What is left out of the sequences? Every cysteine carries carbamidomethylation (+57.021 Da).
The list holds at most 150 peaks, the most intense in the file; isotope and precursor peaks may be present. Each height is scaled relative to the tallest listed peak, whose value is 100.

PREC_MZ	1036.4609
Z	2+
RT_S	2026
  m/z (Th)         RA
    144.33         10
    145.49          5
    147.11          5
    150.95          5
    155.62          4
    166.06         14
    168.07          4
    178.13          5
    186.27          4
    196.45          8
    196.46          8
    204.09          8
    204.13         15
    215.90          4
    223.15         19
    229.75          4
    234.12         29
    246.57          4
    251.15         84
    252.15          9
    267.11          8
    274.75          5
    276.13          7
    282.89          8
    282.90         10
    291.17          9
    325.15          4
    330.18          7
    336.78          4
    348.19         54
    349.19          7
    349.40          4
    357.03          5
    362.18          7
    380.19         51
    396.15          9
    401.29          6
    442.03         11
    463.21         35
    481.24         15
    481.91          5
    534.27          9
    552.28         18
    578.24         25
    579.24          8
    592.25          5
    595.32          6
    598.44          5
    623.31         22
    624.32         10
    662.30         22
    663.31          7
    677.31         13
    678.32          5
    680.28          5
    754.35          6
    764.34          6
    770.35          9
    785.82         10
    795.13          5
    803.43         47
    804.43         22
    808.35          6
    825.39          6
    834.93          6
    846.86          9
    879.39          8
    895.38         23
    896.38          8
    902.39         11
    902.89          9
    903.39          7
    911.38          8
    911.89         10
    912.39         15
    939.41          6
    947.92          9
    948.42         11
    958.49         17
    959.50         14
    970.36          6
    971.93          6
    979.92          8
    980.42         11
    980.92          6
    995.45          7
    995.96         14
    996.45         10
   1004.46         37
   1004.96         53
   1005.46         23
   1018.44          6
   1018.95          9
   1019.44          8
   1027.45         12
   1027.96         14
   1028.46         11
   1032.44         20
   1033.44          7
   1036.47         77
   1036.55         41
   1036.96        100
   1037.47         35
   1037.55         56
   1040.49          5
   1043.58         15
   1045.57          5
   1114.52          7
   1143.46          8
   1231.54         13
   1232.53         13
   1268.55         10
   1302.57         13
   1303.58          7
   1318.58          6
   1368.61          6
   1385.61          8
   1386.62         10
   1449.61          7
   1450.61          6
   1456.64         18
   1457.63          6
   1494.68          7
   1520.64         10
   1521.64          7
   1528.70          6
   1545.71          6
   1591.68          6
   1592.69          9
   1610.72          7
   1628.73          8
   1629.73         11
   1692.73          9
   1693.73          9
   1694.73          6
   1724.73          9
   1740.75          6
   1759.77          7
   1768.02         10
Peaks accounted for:
147.11,y1+
204.13,y2+
223.15,a2+
251.15,b2+
252.15,b2+ 13C
267.11,internal HE
291.17,y3+
330.18,y4-H2O+
348.19,y4+
349.19,y4+ 13C
362.18,b3-H2O+
380.19,b3+
463.21,y5+
481.24,b4+
534.27,b5-H2O+
552.28,b5+
578.24,y6+
579.24,y6+ 13C
595.32,a6+
623.31,b6+
624.32,b6+ 13C
677.31,y7+
770.35,b7+
808.35,y8+
846.86,y17++
879.39,y18-CH4SO++
895.38,y9+
896.38,y9+ 13C
902.39,y18-H2O++
902.89,y18-H2O++ 13C
903.39,y18-H2O++ 13C2
911.38,y18++
911.89,y18++ 13C
912.39,y18++ 13C2
947.92,y19-CH4SO++
948.42,y19-CH4SO++ 13C
979.92,y19++
980.42,y19++ 13C
980.92,y19++ 13C2
1004.46,precursor-CH4SO++
1004.96,precursor-CH4SO++ 13C
1005.46,precursor-CH4SO++ 13C2
1027.45,precursor-H2O++
1027.96,precursor-H2O++ 13C
1028.46,precursor-H2O++ 13C2
1032.44,y10+
1033.44,y10+ 13C
1040.49,b10+
1143.46,y11-NH3+
1231.54,y12+
1232.53,y12+ 13C
1302.57,y13+
1303.58,y13+ 13C
1385.61,y14-CH4SO+
1386.62,y14-CH4SO+ 13C
1449.61,y14+
1450.61,y14+ 13C
1456.64,y15-CH4SO+
1494.68,b14+
1520.64,y15+
1521.64,y15+ 13C
1545.71,b15-CH4SO+
1591.68,y16+
1592.69,b15-NH3+
1628.73,y17-CH4SO+
1629.73,y17-CH4SO+ 13C
1692.73,y17+
1693.73,y17+ 13C
1694.73,y17+ 13C2
1724.73,b16+
Interpretation: LHETAAM[Oxidation]AAQHSMVDDGSGK - 99%
Modified residues: oxidation on M7 | Precursor error: -1.3 ppm | Share of listed intensity explained: 54% | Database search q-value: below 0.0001 | Measured neutral mass: 2070.907 Da | Order taken from the database: A9-Q10

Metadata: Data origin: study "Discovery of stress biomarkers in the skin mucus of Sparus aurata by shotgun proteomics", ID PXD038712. Organism of origin: Sparus aurata. The sample was digested using trypsin. Instrument of acquisition: Q Exactive.